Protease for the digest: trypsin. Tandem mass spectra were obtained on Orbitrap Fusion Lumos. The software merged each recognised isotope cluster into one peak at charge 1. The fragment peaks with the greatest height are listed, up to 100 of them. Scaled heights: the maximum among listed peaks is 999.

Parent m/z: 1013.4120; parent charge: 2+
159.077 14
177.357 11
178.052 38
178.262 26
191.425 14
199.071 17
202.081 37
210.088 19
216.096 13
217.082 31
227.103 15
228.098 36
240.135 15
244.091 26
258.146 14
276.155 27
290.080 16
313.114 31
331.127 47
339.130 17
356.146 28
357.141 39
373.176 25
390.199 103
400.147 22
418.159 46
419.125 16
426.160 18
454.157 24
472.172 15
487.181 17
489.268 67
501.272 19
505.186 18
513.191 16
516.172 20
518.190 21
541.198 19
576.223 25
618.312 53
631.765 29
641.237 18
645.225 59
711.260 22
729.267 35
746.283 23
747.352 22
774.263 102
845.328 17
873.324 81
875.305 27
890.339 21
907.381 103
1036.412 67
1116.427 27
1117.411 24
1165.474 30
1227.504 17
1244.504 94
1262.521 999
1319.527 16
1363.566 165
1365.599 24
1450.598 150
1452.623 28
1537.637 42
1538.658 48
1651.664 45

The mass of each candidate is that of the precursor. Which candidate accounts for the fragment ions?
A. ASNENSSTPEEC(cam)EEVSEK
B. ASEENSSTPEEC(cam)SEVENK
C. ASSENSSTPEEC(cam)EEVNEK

ASSENSSTPEEC(cam)EEVNEK, option C. b and y ions matched: 2 for A, 4 for B and 16 for C.

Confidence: 0.99
Peak annotations: 159.077 b2 | 199.071 int. SE-H2O | 202.081 int. NS | 216.096 int. EN-CO | 217.082 int. SE | 227.103 int. PE | 228.098 b3-H2O | 244.091 int. EN | 258.146 y2-H2O | 276.155 y2 | 290.080 int. EC(cam) | 313.114 int. SEN-H2O | 331.127 int. SEN | 356.146 int. PEE | 357.141 b4-H2O | 373.176 y3-NH3 | 390.199 y3 | 418.159 int. SSEN | 419.125 int. EEC(cam) | 472.172 b5-NH3 | 489.268 y4 | 518.190 int. C(cam)EEV | 576.223 b6 | 618.312 y5 | 631.765 y10++ | 746.283 b8-H2O | 747.352 y6 | 774.263 int. PEEC(cam)EE | 907.381 y7 | 1036.412 y8 | 1165.474 y9 | 1244.504 y10-H2O | 1262.521 y10 | 1363.566 y11 | 1450.598 y12 | 1537.637 y13 | 1651.664 y14